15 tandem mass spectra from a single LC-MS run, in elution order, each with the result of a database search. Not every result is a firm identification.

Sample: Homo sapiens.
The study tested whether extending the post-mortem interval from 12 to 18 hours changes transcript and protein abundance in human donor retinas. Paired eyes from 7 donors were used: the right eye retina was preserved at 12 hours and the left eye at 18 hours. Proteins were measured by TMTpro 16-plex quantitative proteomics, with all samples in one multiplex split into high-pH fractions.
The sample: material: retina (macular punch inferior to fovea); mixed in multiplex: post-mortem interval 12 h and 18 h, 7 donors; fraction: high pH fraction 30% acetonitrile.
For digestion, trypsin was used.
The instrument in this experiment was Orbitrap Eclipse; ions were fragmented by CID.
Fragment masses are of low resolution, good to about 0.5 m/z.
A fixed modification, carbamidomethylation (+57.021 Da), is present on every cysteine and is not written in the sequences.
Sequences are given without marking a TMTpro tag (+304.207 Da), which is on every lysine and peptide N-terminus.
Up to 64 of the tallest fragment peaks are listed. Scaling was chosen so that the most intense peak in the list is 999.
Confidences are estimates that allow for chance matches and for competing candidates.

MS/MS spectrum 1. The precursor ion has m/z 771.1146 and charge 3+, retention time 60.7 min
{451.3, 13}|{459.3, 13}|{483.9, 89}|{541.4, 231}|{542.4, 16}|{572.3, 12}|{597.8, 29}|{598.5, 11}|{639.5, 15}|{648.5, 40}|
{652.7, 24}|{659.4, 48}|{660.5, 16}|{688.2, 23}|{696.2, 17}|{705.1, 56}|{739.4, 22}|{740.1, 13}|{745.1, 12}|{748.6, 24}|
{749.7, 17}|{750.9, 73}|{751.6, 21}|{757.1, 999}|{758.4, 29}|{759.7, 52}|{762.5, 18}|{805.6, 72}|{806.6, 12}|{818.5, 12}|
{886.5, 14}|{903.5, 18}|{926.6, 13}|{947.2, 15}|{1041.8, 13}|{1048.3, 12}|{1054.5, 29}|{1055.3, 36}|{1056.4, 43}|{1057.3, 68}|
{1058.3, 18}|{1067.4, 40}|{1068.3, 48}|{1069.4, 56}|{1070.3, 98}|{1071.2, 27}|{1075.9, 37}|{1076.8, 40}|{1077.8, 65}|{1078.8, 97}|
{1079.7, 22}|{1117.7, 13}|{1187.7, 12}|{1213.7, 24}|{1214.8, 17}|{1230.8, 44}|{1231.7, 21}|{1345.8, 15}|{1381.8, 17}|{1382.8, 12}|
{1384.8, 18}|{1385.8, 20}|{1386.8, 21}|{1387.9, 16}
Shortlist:
1) NKDDLTLSR[Deamidated]SLGLGGR [very likely]
Mass error: +2.9 ppm | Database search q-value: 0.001
Explained peaks: 483.9 [b3++], 541.4 [b4++], 597.8 [b5++], 648.5 [b6++], 659.4 [y7], 660.5 [y7 iso1], 705.1 [b7++], 748.6 [b8++], 1069.4 [b15++], 1230.8 [y12], 1231.7 [y12 iso1]

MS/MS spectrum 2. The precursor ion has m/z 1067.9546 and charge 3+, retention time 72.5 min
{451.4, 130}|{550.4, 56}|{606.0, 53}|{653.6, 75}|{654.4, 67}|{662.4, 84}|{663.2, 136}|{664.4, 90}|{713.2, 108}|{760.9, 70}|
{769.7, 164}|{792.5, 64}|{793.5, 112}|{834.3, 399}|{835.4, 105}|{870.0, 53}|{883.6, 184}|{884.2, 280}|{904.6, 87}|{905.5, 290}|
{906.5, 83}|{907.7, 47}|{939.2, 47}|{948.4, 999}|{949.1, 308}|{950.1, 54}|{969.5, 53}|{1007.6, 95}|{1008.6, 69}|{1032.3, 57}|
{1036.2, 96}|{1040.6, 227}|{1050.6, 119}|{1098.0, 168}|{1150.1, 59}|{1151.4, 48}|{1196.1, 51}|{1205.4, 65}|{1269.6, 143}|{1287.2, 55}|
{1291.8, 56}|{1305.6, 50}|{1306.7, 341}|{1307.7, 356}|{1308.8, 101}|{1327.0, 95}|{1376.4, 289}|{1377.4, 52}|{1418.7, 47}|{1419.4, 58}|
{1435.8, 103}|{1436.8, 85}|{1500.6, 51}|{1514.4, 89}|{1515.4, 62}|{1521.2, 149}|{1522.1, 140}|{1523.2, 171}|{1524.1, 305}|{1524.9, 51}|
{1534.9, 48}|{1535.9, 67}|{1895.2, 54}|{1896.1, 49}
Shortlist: no peptide assigned

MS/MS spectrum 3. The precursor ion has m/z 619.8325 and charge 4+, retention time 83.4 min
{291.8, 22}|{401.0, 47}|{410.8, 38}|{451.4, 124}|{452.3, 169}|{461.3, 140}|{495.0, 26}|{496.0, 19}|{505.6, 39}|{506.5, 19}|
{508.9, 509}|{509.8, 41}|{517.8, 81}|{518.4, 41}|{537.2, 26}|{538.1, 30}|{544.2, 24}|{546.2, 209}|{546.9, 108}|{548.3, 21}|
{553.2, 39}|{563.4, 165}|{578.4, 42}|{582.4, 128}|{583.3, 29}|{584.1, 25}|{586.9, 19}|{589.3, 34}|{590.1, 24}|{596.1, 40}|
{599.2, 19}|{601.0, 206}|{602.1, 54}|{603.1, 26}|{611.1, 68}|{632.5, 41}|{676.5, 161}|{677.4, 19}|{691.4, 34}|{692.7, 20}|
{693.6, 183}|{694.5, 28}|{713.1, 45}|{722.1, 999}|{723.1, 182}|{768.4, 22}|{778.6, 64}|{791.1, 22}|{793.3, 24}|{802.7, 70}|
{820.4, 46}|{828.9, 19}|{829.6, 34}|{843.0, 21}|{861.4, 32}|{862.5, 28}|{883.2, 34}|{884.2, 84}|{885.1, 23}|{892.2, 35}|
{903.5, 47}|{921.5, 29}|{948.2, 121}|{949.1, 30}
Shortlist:
1) SDALETLGFLN[Deamidated]HYQMK [very likely]
2) SDALETLGFLNHYQ[Deamidated]MK [long shot]
Localization is not certain.
Mass error: +1.8 ppm | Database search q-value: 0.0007
Explained peaks for the first candidate: 451.4 [y1], 461.3 [b6++], 517.8 [b7++], 546.2 [b8++], 563.4 [y6++], 578.4 [b3], 582.4 [y2], 583.3 [y2 iso1], 676.5 [b10++], 691.4 [b4], 693.6 [y8++], 722.1 [y9++], 884.2 [b13++], 903.5 [b6-H2O], 921.5 [b6], 948.2 [b14++]

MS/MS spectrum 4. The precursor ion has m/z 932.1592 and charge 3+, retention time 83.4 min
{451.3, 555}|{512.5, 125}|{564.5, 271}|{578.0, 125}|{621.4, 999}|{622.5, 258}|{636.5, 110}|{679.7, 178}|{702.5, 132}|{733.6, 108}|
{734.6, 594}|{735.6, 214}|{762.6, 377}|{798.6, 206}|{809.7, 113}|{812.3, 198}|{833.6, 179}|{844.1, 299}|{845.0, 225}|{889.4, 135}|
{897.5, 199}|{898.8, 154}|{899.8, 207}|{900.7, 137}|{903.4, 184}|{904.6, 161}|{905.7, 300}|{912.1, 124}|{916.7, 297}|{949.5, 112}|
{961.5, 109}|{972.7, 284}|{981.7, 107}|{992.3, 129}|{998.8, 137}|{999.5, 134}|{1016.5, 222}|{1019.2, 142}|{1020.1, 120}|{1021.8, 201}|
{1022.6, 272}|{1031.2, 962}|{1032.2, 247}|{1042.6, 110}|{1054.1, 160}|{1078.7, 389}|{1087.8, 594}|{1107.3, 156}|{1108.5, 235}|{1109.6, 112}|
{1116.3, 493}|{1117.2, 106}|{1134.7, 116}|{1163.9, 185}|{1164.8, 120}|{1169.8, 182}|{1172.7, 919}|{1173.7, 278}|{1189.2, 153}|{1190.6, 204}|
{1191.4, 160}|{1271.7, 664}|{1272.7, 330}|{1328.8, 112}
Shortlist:
1) LTGSYN[Deamidated]TMVGNNEGSMVLGLK [toss-up]
2) LTGSYNTMVGNN[Deamidated]EGSMVLGLK [long shot]
3) LTGSYNTMVGN[Deamidated]NEGSMVLGLK [long shot]
Localization is not certain.
Explained peaks for the first candidate: 451.3 [y1], 564.5 [y2], 621.4 [y3], 622.5 [y3 iso1], 733.6 [y11++], 734.6 [y4], 735.6 [y4 iso1], 833.6 [y5], 844.1 [b13++], 981.7 [b16++], 1031.2 [b17++], 1042.6 [b7], 1078.7 [b18-H2O++], 1087.8 [b18++], 1116.3 [b19++], 1172.7 [b20++], 1189.2 [y20++]

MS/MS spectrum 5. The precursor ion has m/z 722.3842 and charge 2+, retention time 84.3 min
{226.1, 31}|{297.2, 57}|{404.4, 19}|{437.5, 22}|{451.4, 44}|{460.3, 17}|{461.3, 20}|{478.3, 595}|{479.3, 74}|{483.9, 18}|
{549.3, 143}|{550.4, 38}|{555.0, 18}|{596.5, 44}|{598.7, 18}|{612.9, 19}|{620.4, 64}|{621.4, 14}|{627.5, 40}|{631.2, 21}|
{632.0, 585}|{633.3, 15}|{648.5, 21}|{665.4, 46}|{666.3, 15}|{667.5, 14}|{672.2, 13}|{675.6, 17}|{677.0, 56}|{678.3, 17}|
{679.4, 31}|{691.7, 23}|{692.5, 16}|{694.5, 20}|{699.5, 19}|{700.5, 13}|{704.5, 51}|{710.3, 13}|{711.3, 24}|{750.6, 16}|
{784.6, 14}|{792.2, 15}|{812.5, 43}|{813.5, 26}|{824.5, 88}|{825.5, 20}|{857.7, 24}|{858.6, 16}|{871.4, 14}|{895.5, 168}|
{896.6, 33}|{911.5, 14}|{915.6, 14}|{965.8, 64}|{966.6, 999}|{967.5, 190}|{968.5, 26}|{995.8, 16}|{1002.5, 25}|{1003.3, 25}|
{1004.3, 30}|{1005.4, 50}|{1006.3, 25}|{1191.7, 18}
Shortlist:
1) YGWLAAPQAY [near certain]
Mass error: +1.4 ppm | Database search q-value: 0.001
Explained peaks: 478.3 [y4], 479.3 [y4 iso1], 549.3 [y5], 550.4 [y5 iso1], 620.4 [y6], 621.4 [y6 iso1], 711.3 [b3], 824.5 [b4], 825.5 [b4 iso1], 895.5 [b5], 896.6 [b5 iso1], 966.6 [b6], 967.5 [b6 iso1], 1191.7 [b8]

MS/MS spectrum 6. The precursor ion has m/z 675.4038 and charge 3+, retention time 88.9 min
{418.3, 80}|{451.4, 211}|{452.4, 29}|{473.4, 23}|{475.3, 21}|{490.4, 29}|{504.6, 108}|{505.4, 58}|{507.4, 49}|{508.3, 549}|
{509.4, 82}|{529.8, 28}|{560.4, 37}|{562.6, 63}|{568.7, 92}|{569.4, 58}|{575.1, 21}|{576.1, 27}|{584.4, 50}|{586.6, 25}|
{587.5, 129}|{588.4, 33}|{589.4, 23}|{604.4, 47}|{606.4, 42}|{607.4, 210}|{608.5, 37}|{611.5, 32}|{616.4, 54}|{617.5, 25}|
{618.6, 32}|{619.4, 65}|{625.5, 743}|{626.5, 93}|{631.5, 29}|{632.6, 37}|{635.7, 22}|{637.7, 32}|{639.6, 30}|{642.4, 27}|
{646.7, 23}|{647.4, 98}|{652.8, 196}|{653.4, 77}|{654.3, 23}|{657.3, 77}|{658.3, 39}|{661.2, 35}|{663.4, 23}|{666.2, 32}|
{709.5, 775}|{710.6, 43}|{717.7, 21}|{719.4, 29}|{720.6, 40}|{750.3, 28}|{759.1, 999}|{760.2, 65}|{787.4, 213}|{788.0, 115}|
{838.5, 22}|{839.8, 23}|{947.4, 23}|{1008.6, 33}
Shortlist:
1) SITPIEIDMIVGK [near certain]
Mass error: +0.6 ppm | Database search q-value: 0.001
Explained peaks: 451.4 [y1], 452.4 [y1 iso1], 508.3 [y2], 509.4 [y2 iso1], 587.5 [b8++], 606.4 [b3], 607.4 [y3], 608.5 [y3 iso1], 652.8 [b9++ or y9-H2O++], 709.5 [b10++], 720.6 [y4], 759.1 [b11++], 787.4 [b12++]

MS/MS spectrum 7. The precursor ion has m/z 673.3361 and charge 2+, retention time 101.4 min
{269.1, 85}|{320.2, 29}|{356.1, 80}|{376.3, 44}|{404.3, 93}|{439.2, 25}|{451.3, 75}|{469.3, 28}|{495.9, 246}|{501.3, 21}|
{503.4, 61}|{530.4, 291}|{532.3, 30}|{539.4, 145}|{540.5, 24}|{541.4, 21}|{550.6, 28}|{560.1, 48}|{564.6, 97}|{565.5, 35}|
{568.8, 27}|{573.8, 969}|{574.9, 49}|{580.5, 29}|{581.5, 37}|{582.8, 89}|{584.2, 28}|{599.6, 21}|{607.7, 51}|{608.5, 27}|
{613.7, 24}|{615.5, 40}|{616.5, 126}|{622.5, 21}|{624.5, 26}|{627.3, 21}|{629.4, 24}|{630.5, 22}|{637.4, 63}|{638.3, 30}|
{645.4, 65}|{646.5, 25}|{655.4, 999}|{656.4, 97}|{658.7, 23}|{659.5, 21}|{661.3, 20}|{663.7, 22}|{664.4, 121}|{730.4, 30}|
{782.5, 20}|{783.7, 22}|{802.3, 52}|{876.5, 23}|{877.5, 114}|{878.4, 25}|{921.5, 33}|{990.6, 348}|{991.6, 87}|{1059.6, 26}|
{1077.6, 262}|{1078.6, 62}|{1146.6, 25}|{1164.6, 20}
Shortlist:
1) YFDFLSSY [near certain]
Mass error: +1.0 ppm | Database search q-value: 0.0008
Explained peaks: 269.1 [y2], 356.1 [y3], 451.3 [y4-H2O], 469.3 [y4], 616.5 [y5], 664.4 [parent-H2O++], 730.4 [b3], 877.5 [b4], 990.6 [b5], 991.6 [b5 iso1], 1059.6 [b6-H2O], 1077.6 [b6], 1078.6 [b6 iso1], 1146.6 [b7-H2O], 1164.6 [b7]

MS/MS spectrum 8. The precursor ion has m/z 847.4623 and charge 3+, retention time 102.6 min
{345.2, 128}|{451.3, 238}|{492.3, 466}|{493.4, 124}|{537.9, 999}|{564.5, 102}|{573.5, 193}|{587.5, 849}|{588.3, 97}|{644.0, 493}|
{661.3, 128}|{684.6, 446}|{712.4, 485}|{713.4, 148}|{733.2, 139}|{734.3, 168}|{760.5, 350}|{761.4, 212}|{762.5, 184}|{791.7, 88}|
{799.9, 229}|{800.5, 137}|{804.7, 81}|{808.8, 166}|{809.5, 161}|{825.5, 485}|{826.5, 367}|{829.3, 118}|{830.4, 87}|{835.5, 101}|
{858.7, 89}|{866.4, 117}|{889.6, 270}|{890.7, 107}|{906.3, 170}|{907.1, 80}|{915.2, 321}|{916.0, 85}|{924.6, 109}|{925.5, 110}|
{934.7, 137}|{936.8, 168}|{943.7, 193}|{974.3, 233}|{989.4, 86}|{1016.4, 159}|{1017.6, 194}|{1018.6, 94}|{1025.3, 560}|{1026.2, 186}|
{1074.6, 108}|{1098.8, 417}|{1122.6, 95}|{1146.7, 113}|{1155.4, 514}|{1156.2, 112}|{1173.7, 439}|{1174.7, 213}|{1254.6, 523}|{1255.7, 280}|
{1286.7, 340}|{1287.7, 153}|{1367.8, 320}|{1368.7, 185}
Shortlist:
1) LGDAVEQGVINN[Deamidated]TVLGYFIGR [likely]
2) LGDAVEQGVIN[Deamidated]NTVLGYFIGR [long shot]
Localization is not certain.
Explained peaks for the first candidate: 345.2 [y3], 492.3 [y4], 493.4 [y4 iso1], 587.5 [b9++], 644.0 [b10++], 661.3 [b4], 684.6 [y12++], 712.4 [y6], 713.4 [y6 iso1], 760.5 [b5], 761.4 [b5 iso1], 808.8 [b13++], 825.5 [y7], 858.7 [b14++], 889.6 [b6], 890.7 [b6 iso1], 915.2 [b15++], 924.6 [y8], 934.7 [b16-H2O++], 943.7 [b16++], 1017.6 [b7], 1018.6 [b7 iso1], 1025.3 [b17++], 1074.6 [b8], 1098.8 [b18++], 1122.6 [y10-H2O], 1155.4 [b19++], 1173.7 [b9], 1174.7 [b9 iso1], 1254.6 [y11], 1255.7 [y11 iso1], 1286.7 [b10], 1287.7 [b10 iso1], 1367.8 [y12], 1368.7 [y12 iso1]

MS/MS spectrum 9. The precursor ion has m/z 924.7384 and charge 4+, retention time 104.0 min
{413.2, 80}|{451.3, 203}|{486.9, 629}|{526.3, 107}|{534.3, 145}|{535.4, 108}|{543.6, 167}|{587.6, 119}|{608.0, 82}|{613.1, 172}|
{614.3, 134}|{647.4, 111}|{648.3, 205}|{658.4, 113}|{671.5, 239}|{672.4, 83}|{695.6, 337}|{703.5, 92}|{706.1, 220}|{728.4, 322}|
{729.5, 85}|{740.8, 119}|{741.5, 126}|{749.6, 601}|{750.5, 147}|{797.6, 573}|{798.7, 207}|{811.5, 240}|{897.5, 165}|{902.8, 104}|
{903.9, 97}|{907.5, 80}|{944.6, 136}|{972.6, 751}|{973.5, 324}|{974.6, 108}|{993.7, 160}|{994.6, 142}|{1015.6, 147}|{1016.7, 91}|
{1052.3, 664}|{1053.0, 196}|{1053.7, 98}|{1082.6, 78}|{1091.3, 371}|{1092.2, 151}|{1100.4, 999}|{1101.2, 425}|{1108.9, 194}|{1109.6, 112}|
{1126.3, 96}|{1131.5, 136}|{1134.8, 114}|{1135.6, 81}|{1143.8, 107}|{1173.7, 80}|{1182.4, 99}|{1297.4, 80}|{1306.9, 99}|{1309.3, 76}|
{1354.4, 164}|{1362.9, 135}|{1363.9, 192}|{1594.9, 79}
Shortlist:
1) VVAELQAGTCFIN[Deamidated]NYNVSPVELPFGGYK [toss-up]
2) VVAELQAGTCFINN[Deamidated]YNVSPVELPFGGYK [long shot]
3) VVAELQAGTCFINNYN[Deamidated]VSPVELPFGGYK [long shot]
Localization is not certain.
Explained peaks for the first candidate: 451.3 [y1], 486.9 [y6++], 543.6 [y7++], 608.0 [y8++], 614.3 [y2], 671.5 [y3], 672.4 [y3 iso1], 703.5 [b4], 706.1 [y10++], 728.4 [y4], 729.5 [y4 iso1], 749.6 [y11++], 797.6 [b12++], 944.6 [b6], 972.6 [y6], 973.5 [y6 iso1], 993.7 [b15++], 1015.6 [b7], 1016.7 [b7 iso1], 1052.3 [y16++], 1091.3 [b17-H2O++], 1100.4 [b17++], 1108.9 [y17++], 1134.8 [b18-H2O++], 1143.8 [b18++], 1173.7 [b9], 1182.4 [y18++], 1297.4 [b21-H2O++], 1362.9 [b22++]

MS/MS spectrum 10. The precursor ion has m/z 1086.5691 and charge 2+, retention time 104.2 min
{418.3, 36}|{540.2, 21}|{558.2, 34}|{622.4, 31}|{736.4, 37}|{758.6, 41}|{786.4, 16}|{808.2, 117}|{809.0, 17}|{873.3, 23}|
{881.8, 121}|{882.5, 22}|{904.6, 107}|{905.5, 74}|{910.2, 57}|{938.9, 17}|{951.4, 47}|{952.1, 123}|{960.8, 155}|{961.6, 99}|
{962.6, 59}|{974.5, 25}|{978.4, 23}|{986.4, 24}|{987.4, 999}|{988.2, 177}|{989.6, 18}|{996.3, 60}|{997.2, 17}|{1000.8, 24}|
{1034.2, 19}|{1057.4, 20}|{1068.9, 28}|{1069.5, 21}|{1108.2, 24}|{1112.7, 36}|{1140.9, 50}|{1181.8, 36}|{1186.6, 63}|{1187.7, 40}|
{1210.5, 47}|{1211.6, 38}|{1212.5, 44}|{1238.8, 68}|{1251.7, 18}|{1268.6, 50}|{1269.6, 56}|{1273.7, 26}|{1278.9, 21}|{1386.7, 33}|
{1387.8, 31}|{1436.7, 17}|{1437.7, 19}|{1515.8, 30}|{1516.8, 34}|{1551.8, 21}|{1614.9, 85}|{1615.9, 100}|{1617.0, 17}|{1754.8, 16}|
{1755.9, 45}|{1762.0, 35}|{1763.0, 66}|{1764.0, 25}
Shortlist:
1) LGFGGPAGPGASLEVFGTAY [near certain]
Mass error: +0.6 ppm | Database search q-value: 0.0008
Explained peaks: 418.3 [b1], 540.2 [y5-H2O], 558.2 [y5], 622.4 [b3], 736.4 [b5], 786.4 [y7], 904.6 [b7], 905.5 [b7 iso1], 961.6 [b8], 962.6 [b8 iso1], 986.4 [y9], 1057.4 [y10], 1186.6 [b11], 1187.7 [b11 iso1], 1268.6 [y13], 1273.7 [b12], 1386.7 [b13], 1387.8 [b13 iso1], 1436.7 [y15], 1437.7 [y15 iso1], 1515.8 [b14], 1516.8 [b14 iso1], 1614.9 [b15], 1615.9 [b15 iso1], 1754.8 [y19], 1762.0 [b16]

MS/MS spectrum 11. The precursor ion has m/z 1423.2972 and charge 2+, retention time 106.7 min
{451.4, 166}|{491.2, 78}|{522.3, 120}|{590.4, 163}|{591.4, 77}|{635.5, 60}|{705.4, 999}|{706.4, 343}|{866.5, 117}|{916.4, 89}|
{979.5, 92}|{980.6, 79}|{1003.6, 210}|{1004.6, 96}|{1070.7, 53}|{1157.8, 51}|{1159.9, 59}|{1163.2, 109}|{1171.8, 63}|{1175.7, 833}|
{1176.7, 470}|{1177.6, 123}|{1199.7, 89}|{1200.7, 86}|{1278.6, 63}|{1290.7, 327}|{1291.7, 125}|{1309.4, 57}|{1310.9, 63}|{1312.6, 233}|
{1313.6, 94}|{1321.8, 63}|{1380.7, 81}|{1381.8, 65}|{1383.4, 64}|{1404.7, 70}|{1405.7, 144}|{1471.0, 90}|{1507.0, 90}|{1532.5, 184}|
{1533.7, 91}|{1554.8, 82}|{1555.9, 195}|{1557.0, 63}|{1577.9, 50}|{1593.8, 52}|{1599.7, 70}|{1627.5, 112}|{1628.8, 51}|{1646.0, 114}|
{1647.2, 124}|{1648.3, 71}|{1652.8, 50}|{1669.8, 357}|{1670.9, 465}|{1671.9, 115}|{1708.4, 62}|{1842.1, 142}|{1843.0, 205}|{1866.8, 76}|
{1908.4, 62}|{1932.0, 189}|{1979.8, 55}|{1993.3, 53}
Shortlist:
1) WVDPNSPVLLEDPVLCALAK picked at isotope +1 [near certain]
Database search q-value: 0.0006
Explained peaks: 451.4 [y1], 491.2 [b1], 522.3 [y2], 590.4 [b2], 591.4 [b2 iso1], 635.5 [y3], 705.4 [b3], 866.5 [y5], 916.4 [b5], 979.5 [y6], 1003.6 [b6], 1004.6 [b6 iso1], 1070.7 [y17++], 1157.8 [y8-H2O], 1175.7 [y8], 1176.7 [y8 iso1], 1199.7 [b8], 1290.7 [y9], 1291.7 [y9 iso1], 1312.6 [b9], 1313.6 [b9 iso1], 1554.8 [b11], 1646.0 [y12], 1652.8 [b12-NH3], 1669.8 [b12], 1842.1 [y14]

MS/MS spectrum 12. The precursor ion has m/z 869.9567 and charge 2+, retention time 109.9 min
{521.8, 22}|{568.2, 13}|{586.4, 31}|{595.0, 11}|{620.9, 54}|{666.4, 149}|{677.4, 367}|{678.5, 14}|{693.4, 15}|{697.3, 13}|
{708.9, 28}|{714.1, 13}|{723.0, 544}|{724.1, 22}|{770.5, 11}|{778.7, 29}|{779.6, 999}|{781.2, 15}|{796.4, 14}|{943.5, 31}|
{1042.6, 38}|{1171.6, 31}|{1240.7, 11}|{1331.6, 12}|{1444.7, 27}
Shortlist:
1) LQFSYVECLLY [very likely]
Mass error: +0.9 ppm | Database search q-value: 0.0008
Explained peaks: 568.2 [y4], 666.4 [b8++], 693.4 [b3], 943.5 [b5], 1042.6 [b6], 1171.6 [b7], 1331.6 [b8], 1444.7 [b9]

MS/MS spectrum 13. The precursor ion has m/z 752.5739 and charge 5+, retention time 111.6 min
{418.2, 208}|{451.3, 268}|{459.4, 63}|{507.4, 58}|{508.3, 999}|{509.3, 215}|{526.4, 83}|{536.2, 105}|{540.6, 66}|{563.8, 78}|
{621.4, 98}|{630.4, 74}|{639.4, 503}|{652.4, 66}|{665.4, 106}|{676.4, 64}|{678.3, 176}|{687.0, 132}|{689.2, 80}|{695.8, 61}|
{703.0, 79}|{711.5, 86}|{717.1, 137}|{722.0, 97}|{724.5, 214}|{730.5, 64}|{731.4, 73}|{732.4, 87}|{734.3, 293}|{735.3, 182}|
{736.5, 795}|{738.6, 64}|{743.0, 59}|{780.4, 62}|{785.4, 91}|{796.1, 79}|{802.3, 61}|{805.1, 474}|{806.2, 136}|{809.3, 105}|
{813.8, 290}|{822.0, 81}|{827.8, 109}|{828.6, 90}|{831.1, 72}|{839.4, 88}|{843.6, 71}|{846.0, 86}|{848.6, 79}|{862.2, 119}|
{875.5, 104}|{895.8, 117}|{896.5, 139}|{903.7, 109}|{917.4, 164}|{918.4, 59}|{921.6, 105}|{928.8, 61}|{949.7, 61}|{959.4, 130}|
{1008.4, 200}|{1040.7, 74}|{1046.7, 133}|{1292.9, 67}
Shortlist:
1) IPDTGEYQDWVSICQQETFCLFDIGK picked at isotope +1 [very likely]
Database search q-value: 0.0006
Explained peaks: 418.2 [b1], 451.3 [y1], 508.3 [y2], 509.3 [y2 iso1], 621.4 [y3], 630.4 [b3], 652.4 [y8++], 703.0 [y9++], 731.4 [b4], 736.5 [y4], 805.1 [b11++], 917.4 [b6], 918.4 [b6 iso1]

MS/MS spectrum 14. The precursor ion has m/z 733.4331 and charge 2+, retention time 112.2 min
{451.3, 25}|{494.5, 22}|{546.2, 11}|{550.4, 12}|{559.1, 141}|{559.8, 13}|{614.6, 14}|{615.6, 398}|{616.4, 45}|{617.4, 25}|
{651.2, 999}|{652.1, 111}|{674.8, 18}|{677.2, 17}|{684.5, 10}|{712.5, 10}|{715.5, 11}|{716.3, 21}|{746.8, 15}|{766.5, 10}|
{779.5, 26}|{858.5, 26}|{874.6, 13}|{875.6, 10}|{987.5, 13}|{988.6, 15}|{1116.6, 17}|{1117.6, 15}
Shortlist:
1) QLASGLLELAF [very likely]
Mass error: +0.3 ppm | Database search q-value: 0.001
Explained peaks: 617.4 [b3], 987.5 [b7], 1116.6 [b8], 1117.6 [b8 iso1]

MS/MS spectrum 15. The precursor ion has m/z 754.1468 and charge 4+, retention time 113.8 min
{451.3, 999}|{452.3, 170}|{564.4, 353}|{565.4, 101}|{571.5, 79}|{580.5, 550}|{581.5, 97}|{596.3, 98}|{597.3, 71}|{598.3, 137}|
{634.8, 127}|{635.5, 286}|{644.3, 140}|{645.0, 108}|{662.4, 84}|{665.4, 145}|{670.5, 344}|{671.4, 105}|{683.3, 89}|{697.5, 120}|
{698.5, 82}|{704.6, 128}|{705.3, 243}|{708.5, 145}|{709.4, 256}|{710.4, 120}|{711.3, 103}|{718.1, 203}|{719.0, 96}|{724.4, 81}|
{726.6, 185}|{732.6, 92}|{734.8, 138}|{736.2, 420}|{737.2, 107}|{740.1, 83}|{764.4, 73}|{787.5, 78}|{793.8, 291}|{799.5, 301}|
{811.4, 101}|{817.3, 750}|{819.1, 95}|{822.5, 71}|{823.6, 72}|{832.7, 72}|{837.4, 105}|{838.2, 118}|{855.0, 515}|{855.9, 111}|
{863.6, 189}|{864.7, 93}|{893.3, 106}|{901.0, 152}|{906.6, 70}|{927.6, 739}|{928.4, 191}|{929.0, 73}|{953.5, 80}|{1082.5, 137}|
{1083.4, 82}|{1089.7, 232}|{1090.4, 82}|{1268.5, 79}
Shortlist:
1) FQELMEWAEEQQPNIAEALK picked at isotope +1 [near certain]
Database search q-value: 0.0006
Explained peaks: 451.3 [y1], 564.4 [y2], 565.4 [y2 iso1], 580.5 [b2 or y8++], 635.5 [y3], 670.5 [b8++], 708.5 [y10++], 709.4 [b3], 710.4 [b3 iso1], 799.5 [b10++], 822.5 [b4], 837.4 [y12++], 863.6 [b11++], 927.6 [b12++], 953.5 [b5], 1082.5 [b6], 1083.4 [b6 iso1], 1089.7 [b15++], 1268.5 [b7]